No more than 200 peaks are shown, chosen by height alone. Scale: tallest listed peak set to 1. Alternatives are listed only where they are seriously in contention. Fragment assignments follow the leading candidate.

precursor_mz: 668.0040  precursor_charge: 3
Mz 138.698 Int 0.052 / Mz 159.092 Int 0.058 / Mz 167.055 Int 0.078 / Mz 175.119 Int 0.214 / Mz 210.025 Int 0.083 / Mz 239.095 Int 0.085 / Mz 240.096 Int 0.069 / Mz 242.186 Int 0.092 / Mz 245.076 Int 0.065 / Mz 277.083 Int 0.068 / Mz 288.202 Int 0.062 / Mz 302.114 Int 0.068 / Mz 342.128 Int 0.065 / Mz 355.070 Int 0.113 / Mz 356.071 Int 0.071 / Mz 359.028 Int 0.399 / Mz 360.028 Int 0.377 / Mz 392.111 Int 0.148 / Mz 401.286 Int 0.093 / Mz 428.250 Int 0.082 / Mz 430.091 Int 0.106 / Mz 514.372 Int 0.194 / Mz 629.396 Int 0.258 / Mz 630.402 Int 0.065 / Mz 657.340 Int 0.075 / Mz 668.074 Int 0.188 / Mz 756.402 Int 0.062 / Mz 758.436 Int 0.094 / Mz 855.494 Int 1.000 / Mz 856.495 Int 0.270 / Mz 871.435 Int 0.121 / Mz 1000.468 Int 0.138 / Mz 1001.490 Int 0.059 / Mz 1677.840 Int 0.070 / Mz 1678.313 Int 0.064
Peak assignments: 159.092 (W immonium), 175.119 (y1), 242.186 (b2), 245.076 (internal DE), 277.083 (internal EM[Oxidation]), 288.202 (y2), 302.114 (internal DW), 342.128 (internal PED), 392.111 (internal DEM[Oxidation]), 401.286 (y3), 428.250 (y7²⁺), 514.372 (y4), 629.396 (y5), 630.402 (y5 iso1), 657.340 (b5), 756.402 (b6), 758.436 (y6), 855.494 (y7), 856.495 (y7 iso1), 871.435 (b7), 1000.468 (b8)
Peptide candidates:
* LKDWNVDEM[Oxidation]PEDLLLR (confidence 99%)
Modified residues: oxidation on M9
Formula: C88H140N22O29S
Error: +1.2 ppm
Intensity explained: 65%
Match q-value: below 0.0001
Taxon: Leishmania tarentolae

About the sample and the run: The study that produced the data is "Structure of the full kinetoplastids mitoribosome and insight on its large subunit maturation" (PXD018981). Species listed for the study: Leishmania tarentolae and Trypanosoma cruzi cruzi. The enzyme used for digestion was trypsin. Tandem mass spectra were obtained on Q Exactive.